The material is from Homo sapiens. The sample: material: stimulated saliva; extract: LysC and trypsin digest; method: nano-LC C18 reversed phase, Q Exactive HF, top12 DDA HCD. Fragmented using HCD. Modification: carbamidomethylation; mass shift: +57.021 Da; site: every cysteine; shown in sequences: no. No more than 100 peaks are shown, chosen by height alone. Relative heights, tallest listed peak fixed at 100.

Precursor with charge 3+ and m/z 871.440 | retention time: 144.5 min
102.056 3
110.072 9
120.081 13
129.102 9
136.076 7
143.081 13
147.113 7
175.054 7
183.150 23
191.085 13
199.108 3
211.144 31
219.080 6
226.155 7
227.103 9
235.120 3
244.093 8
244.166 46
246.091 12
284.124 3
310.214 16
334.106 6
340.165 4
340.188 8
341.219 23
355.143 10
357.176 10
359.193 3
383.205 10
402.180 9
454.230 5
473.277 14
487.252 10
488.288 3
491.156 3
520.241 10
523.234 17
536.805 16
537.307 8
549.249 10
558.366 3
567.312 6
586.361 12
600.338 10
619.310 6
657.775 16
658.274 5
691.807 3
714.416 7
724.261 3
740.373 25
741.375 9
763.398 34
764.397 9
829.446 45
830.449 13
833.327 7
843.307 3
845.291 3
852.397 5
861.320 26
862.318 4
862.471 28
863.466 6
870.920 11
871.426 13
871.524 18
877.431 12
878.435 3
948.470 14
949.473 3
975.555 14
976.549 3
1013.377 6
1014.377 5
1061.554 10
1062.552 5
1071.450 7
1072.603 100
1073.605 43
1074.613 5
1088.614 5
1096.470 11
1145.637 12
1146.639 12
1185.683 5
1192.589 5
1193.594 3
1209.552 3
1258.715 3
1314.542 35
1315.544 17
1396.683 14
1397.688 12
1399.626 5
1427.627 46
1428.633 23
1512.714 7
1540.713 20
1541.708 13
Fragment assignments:
102.056 → imm E
110.072 → imm H
120.081 → imm F
129.102 → y1-H2O
136.076 → imm Y
147.113 → y1
183.150 → internal-PL-CO
191.085 → a2
211.144 → internal-PL
219.080 → b2
226.155 → y2-H2O
235.120 → internal-HP
244.093 → internal-EN
244.166 → y2
310.214 → internal-PLV
334.106 → b3
357.176 → internal-LNE
359.193 → y3
454.230 → internal-PLNE
473.277 → internal-PLVY
487.252 → y4
520.241 → internal-YIQD
536.805 → y9++
537.307 → y9++ 13C
567.312 → internal-PLNEL
586.361 → internal-PLVYI
600.338 → y5
657.775 → b11++
658.274 → b11++ 13C
714.416 → y12++
724.261 → b6
763.398 → y6
764.397 → y6 13C
833.327 → a7
843.307 → b7-H2O
861.320 → b7
862.318 → b7 13C
862.471 → y7
975.555 → y8
1071.450 → b9
1072.603 → y9
1073.605 → y9 13C
1074.613 → y9 13C2
1185.683 → y10
1314.542 → b11
1315.544 → b11 13C
1399.626 → a12
1427.627 → b12
1428.633 → b12 13C
1512.714 → a13
1540.713 → b13
1541.708 → b13 13C
Plausible peptides: {"SMDENFHPLNELIPLVYIQDPK": "99%"}
Elemental formula: C119H182N28O36S | Explained intensity: 64% | Bond coverage: 17 of 21 | From protein: Alpha-2-macroglobulin (A2M, P01023) | Position in protein: 150-171 | Measured neutral mass: 2611.298 Da